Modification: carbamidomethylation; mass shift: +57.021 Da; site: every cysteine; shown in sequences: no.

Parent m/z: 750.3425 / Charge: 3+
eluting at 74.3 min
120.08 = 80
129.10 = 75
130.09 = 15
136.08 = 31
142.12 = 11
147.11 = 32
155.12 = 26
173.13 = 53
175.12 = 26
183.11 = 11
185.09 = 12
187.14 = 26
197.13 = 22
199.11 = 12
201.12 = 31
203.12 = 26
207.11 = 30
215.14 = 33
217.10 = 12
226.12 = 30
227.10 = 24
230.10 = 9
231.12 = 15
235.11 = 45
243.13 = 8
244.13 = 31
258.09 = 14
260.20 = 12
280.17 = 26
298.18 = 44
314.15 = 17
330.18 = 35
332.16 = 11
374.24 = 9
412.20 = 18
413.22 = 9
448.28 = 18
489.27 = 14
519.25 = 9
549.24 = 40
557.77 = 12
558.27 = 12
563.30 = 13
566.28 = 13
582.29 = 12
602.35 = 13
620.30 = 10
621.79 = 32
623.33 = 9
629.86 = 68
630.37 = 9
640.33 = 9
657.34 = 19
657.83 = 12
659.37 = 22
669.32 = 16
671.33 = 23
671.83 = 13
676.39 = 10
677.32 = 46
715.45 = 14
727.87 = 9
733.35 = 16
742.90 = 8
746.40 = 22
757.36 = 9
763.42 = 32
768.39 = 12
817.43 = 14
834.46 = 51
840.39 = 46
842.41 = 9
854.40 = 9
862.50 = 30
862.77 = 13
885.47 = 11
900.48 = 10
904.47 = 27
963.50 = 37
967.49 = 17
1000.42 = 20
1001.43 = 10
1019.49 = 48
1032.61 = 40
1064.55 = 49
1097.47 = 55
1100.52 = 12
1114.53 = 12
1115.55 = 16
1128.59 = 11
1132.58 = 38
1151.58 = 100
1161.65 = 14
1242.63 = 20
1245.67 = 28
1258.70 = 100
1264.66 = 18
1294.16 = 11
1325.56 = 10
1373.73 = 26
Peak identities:
m/z 120.08: imm. F
m/z 136.08: imm. Y
m/z 175.12: y1
m/z 203.12: a2
m/z 231.12: b2
m/z 314.15: b3-H2O
m/z 332.16: b3
m/z 413.22: b4-H2O
m/z 519.25: y4
m/z 549.24: y9^2+
m/z 620.30: y5
m/z 677.32: y6
m/z 840.39: y7
m/z 1000.42: y8
m/z 1001.43: y18-NH3^2+
m/z 1097.47: y9
m/z 1325.56: y12
Sequence: VMTVFAQFGGNPCYGTQSER
Estimated confidence: 99%
Could also be: none in contention
Elemental formula: C97H145N27O31S2
Precursor error: +0.7 ppm
Matched intensity: 19%
Backbone bonds with an ion: 10 of 19
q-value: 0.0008
Protein match: Complement component C7 (c7a, A0A8C4FDD5)
Location: 122-141
Taxon: Dicentrarchus labrax
Measured neutral mass: 2248.006 Da
Looks chimeric with: FSISTEASLDSTLK, 2+, precursor 749.88. Ions: y1 147.11, b2 235.11, y2 260.20, y4 448.28, y5 563.30, y6 676.39, y7 763.42, y8 834.46, y9 963.50, y10 1064.55, y11 1151.58, y12 1264.66

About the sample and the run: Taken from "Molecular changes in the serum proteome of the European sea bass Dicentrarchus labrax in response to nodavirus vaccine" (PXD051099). Sample origin: Dicentrarchus labrax. The sample: material: blood serum. Digestion was done with trypsin. The experiment used Orbitrap Exploris 480 as its mass spectrometer.